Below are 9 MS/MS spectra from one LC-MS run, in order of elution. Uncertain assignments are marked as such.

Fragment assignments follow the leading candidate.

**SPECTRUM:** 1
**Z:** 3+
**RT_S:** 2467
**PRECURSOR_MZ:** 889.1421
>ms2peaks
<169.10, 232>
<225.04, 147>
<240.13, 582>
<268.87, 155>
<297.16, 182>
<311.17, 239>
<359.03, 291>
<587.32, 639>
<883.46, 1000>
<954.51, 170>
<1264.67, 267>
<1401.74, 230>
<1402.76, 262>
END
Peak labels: 587.32 (y6), 883.46 (y9 +PAQ), 1264.67 (y14), 1401.74 (b15), 169.10 (internal-PA), 240.13 (internal-PAA), 297.16 (internal-QPA), 311.17 (internal-AAPA), 1402.76 (b15 iso1)
Hits:
1) LAQGPGGEKPVQPAAPAAAAPAQPAQGSK, probability 0.60
Measured neutral mass: 2664.404 Da

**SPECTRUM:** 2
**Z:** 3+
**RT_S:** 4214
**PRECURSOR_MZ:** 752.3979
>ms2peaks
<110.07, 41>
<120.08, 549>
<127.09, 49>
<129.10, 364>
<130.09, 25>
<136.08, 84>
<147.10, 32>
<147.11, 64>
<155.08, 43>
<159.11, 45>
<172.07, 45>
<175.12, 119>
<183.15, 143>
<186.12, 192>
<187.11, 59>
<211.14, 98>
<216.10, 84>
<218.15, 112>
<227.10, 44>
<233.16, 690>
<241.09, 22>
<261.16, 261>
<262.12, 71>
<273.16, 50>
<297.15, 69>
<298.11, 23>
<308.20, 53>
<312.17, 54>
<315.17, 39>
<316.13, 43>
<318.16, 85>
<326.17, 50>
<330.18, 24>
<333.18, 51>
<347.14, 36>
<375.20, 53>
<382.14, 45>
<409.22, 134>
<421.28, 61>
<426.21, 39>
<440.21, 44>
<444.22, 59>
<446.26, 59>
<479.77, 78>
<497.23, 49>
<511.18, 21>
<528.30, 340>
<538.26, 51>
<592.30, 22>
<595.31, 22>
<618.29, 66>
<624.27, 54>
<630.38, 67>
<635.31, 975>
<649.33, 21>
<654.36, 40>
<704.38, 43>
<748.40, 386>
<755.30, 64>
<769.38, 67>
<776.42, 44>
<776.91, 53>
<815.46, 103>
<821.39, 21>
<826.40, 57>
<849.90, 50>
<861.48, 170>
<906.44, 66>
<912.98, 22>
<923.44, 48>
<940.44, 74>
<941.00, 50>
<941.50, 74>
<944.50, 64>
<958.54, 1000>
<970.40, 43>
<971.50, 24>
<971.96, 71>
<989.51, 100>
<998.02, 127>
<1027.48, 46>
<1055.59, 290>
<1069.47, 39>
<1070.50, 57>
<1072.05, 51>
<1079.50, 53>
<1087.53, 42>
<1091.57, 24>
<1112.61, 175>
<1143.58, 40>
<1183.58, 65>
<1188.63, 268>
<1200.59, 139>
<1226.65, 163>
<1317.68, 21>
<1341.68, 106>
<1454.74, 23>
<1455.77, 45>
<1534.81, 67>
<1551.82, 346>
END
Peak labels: 175.12 (y1 +R), 409.22 (y3 +AY), 538.26 (y4 +E), 635.31 (y5 +P), 318.16 (y5²⁺), 748.40 (y6 +L), 861.48 (y7 +I), 958.54 (y8 +P), 479.77 (y8²⁺), 1055.59 (y9 +P), 528.30 (y9²⁺), 1112.61 (y10 +G), 1226.65 (y11 +N), 1341.68 (y12 +D), 1551.82 (y14 +PI), 776.42 (y14²⁺), 941.00 (y18²⁺), 998.02 (y19²⁺ +N), 261.16 (b2 +IF), 375.20 (b3 +N), 704.38 (b7), 1143.58 (b11), 1200.59 (b12 +G), 649.33 (b13²⁺ +P), 618.29 (y5-NH3), 989.51 (y19-NH3²⁺), 1183.58 (b12-NH3), 592.30 (b12-NH3²⁺), 233.16 (a2), 127.09 (internal-GP-CO), 155.08 (internal-GP), 172.07 (internal-NG), 183.15 (internal-PI-CO), 186.12 (internal-GK), 211.14 (internal-PI), 227.10 (internal-PE), 262.12 (internal-FN), 273.16 (internal-SGK), 308.20 (internal-PPI), 316.13 (internal-NGSG), 326.17 (internal-PID), 330.18 (internal-GSGK), 421.28 (internal-PPIL), 440.21 (internal-PIDN), 497.23 (internal-PIDNG), 120.08 (imm F), 136.08 (imm Y), 776.91 (y14²⁺ iso1), 941.50 (y18²⁺ iso1)
Hits:
1) IFNGSGKPIDNGPPILPEAYR, probability 0.99
PTMs: none | Measured neutral mass: 2254.172 Da
Likely interfering peptide: VSQMIEDHEPFEGQALLDAK, charge 3, m/z 753.03; its peaks: 147.11 (y1), 187.11 (b2), 218.15 (y2), 315.17 (b3), 333.18 (y3), 446.26 (y4), 630.38 (y6), 815.46 (y8), 1091.57 (y10), 1188.63 (y11)

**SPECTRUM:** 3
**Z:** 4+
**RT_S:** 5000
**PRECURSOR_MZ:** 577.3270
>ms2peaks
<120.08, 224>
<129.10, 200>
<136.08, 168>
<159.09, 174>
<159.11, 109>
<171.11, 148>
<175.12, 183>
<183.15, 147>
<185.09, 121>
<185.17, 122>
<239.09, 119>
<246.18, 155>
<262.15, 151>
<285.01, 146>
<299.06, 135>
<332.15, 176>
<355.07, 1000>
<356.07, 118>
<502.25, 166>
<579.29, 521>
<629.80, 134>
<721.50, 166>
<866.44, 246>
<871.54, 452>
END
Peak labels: 175.12 (y1 +R), 866.44 (y7), 502.25 (y8²⁺ +H), 579.29 (y10²⁺ +PG), 629.80 (y11²⁺ +T), 721.50 (b7), 120.08 (imm F)
Hits:
1) LKVPGLLVIDTPGHESFTNLR, probability 0.90
PTMs: none | Measured neutral mass: 2305.279 Da

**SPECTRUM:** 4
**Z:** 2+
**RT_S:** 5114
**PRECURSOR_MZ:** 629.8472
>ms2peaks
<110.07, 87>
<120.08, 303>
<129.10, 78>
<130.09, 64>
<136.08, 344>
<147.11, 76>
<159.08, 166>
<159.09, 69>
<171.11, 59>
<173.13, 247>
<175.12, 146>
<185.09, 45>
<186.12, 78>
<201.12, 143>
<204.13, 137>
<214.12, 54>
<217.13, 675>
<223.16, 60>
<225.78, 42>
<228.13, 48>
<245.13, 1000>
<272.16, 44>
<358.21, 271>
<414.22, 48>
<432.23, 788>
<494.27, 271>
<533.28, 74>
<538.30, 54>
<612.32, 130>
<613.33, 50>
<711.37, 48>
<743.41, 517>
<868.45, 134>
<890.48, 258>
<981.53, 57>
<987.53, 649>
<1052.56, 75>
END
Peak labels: 147.11 (y1 +K), 204.13 (y2 +G), 432.23 (y4 +PM), 533.28 (y5 +T), 743.41 (y7 +LP), 890.48 (y8 +F), 987.53 (y9 +P), 494.27 (y9²⁺), 159.08 (b2 +TG), 272.16 (b3 +I), 129.10 (y1-H2O), 130.09 (y1-NH3), 186.12 (y2-H2O), 414.22 (y4-H2O), 612.32 (y6-H2O), 171.11 (internal-GI), 217.13 (internal-PF-CO), 245.13 (internal-PF), 358.21 (internal-IPF), 120.08 (imm F)
Hits:
1) TGIPFLPTPMGK, probability 0.99
PTMs: none | Taxon: Solanum lycopersicum | Measured neutral mass: 1257.680 Da

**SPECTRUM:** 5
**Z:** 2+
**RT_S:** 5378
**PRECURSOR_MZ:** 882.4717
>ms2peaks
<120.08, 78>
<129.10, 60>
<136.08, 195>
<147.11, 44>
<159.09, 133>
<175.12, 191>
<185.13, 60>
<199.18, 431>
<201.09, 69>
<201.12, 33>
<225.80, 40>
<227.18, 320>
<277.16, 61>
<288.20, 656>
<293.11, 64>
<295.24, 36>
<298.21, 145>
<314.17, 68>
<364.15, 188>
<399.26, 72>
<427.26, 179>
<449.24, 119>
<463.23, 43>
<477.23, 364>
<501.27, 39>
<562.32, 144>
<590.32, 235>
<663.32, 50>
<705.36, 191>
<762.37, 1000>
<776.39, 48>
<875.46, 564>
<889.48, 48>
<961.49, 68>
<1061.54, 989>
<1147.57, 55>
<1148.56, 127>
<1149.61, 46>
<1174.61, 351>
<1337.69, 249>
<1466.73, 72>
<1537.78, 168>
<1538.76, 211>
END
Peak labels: 175.12 (y1 +R), 288.20 (y2 +L), 705.36 (y7), 762.37 (y8 +G), 875.46 (y9 +I), 1061.54 (y10 +W), 1174.61 (y11 +I), 1337.69 (y12 +Y), 1466.73 (y13 +E), 1537.78 (y14 +A), 227.18 (b2 +II), 298.21 (b3 +A), 427.26 (b4 +E), 590.32 (b5 +Y), 889.48 (b7 +IW), 199.18 (a2), 399.26 (a4), 562.32 (a5), 185.13 (internal-IA), 201.09 (internal-AE), 277.16 (internal-YI), 293.11 (internal-EY), 314.17 (internal-IAE), 364.15 (internal-AEY), 463.23 (internal-YIW), 477.23 (internal-IAEY), 136.08 (imm Y), 159.09 (imm W)
Hits:
1) IIAEYIWIGGSGTDLR, probability 0.99
PTMs: none | Taxon: Solanum lycopersicum | Measured neutral mass: 1762.929 Da

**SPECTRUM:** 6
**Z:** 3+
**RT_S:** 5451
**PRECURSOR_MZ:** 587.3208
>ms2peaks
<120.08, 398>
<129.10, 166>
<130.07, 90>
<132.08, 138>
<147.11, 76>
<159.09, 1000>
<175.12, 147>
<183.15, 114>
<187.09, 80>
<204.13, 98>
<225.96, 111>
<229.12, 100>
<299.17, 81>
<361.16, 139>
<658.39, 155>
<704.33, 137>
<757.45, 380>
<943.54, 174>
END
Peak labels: 147.11 (y1 +K), 658.39 (y6), 757.45 (y7 +V), 943.54 (y8 +W), 704.33 (b6), 129.10 (y1-H2O), 299.17 (internal-LNA), 120.08 (imm F), 159.09 (imm W)
Hits:
1) IFNTNNLWVNLNAVK, probability 0.90
PTMs: none | Taxon: Solanum lycopersicum | Measured neutral mass: 1758.941 Da

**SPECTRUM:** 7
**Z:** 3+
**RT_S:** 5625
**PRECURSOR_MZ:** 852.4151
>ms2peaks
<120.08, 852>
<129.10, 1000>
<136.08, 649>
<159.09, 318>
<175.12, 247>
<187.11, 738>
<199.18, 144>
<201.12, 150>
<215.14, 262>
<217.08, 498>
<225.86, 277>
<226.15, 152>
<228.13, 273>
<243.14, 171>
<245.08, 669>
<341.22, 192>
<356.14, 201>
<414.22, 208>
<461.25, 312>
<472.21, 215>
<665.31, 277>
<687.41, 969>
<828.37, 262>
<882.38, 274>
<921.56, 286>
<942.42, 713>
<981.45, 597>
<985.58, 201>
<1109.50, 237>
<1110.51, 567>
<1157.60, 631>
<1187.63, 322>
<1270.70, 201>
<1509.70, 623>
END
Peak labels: 665.31 (y6), 828.37 (y7 +Y), 942.42 (y8 +N), 1509.70 (y13), 245.08 (b2 +DE), 472.21 (b4 +IN), 129.10 (y1-H2O), 217.08 (a2), 341.22 (internal-INL), 356.14 (internal-PEE), 414.22 (internal-NLW), 120.08 (imm F), 136.08 (imm Y), 159.09 (imm W)
Hits:
1) DEINLWFKPEELVNYTSNSEK, probability 0.90
PTMs: none | Taxon: Solanum lycopersicum | Measured neutral mass: 2554.223 Da

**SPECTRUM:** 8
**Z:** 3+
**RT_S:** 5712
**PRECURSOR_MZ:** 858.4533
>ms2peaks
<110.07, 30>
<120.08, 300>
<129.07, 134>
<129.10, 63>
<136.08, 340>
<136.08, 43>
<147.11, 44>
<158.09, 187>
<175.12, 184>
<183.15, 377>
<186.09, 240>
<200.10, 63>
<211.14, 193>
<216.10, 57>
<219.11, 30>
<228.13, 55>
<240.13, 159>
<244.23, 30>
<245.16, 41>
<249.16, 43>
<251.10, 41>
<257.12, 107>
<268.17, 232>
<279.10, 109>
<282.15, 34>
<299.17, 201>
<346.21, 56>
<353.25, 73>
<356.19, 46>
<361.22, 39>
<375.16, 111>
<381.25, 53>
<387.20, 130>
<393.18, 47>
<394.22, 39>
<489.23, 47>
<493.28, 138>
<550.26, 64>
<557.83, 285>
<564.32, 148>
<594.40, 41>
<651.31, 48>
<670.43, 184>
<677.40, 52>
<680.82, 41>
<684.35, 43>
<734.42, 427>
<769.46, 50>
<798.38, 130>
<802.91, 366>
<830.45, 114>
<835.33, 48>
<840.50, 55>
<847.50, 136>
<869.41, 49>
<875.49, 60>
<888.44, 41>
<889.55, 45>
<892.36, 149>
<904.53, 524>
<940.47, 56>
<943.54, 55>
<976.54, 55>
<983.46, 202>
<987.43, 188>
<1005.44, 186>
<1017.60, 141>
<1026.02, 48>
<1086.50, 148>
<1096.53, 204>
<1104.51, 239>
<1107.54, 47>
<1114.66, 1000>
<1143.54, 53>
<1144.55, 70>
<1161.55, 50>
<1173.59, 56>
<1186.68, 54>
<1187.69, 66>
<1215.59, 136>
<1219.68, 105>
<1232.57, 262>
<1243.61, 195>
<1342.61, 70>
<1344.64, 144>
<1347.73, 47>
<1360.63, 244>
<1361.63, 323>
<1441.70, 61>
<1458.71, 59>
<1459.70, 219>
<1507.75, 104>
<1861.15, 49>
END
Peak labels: 147.11 (y1 +K), 346.21 (y3 +AQ), 493.28 (y4 +F), 564.32 (y5 +A), 677.40 (y6 +L), 734.42 (y7 +G), 847.50 (y8 +I), 904.53 (y9 +G), 1017.60 (y10 +L), 1114.66 (y11 +P), 557.83 (y11²⁺), 835.33 (b8), 892.36 (b9 +G), 1005.44 (b10 +I), 1104.51 (b11 +V), 1161.55 (b12 +G), 1232.57 (b13 +A), 1360.63 (b14 +Q), 680.82 (b14²⁺), 1459.70 (b15 +V), 129.10 (y1-H2O), 987.43 (b10-H2O), 1086.50 (b11-H2O), 1342.61 (b14-H2O), 1441.70 (b15-H2O), 940.47 (b20-NH3²⁺), 129.07 (internal-GA), 183.15 (internal-PL-CO), 200.10 (internal-AQ), 211.14 (internal-PL), 219.11 (internal-AF), 228.13 (internal-QV), 257.12 (internal-GAQ), 268.17 (internal-PLG), 299.17 (internal-AQV), 356.19 (internal-VGAQ), 381.25 (internal-PLGI), 110.07 (imm H), 120.08 (imm F), 136.08 (imm Y), 1361.63 (b14 iso1)
Hits:
1) ESGFYGGHGIVGAQVPLGIGLAFAQK, probability 0.99
PTMs: none | Measured neutral mass: 2572.338 Da

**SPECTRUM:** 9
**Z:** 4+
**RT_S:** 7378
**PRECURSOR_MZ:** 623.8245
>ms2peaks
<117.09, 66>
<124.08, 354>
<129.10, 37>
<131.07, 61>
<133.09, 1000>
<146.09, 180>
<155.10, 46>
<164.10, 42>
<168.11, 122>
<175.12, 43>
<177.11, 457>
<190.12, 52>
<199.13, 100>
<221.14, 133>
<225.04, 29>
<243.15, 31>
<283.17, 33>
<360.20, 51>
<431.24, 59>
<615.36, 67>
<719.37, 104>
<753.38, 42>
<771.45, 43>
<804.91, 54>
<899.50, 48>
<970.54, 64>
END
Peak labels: 175.12 (y1 +R), 360.20 (y3 +GQ), 431.24 (y4 +A), 615.36 (y6 +AL), 771.45 (y8 +GV), 899.50 (y9 +Q), 970.54 (y10 +A), 804.91 (y17²⁺), 753.38 (b7-H2O)
Hits:
1) EELDKGVITASAGNHAQGVALAGQR, probability 0.90
PTMs: none | Taxon: Solanum lycopersicum | Measured neutral mass: 2491.269 Da

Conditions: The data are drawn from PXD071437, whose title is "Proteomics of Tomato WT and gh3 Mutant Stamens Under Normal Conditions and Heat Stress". The sample is from Solanum lycopersicum. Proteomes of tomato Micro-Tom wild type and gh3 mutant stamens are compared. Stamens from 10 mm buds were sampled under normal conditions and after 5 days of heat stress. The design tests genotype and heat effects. Experimental condition: strain: Micro-Tom; material: stamens from 10 mm floral buds. Proteins were proteolysed with trypsin. MS/MS acquired on Q Exactive.